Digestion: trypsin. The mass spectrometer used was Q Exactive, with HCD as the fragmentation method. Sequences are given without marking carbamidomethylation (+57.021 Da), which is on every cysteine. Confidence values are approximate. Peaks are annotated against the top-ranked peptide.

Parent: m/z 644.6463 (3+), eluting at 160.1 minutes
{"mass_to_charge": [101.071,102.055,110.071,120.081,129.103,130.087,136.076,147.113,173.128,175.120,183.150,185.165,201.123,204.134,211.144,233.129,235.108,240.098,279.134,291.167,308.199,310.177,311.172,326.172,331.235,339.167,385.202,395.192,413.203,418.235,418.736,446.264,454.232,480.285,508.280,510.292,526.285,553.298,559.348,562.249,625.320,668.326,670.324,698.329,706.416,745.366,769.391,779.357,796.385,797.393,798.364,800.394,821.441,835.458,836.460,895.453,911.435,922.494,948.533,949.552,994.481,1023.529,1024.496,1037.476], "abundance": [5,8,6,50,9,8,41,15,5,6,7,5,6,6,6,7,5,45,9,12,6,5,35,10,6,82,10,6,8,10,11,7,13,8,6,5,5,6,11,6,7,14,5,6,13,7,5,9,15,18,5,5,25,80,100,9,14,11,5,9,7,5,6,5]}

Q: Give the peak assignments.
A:
147.113,y1+ +K
204.134,y2+ +G
291.167,y3+ +S
454.232,y4+ +Y
553.298,y5+ +V
668.326,y6+ +D
796.385,y7+ +Q
895.453,y8+ +V
1024.496,y9+ +E
745.366,b8+
1037.476,b10+ +YE
129.103,y1-H2O+
130.087,y1-NH3+
779.357,y7-NH3+
101.071,Imm-Q
102.055,Imm-E
120.081,Imm-F
136.076,Imm-Y

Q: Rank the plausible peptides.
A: LGFPMGAAYEVQDVYSGK - confident, 99%

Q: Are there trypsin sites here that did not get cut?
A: None present.

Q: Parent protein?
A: Alpha-N-acetylgalactosaminidase (NAGA, Q90744, Gallus gallus), residues 342 to 359.

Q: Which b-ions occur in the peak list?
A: b8 and b10.

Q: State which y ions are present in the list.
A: y1, y2, y3, y4, y5, y6, y7, y8 and y9.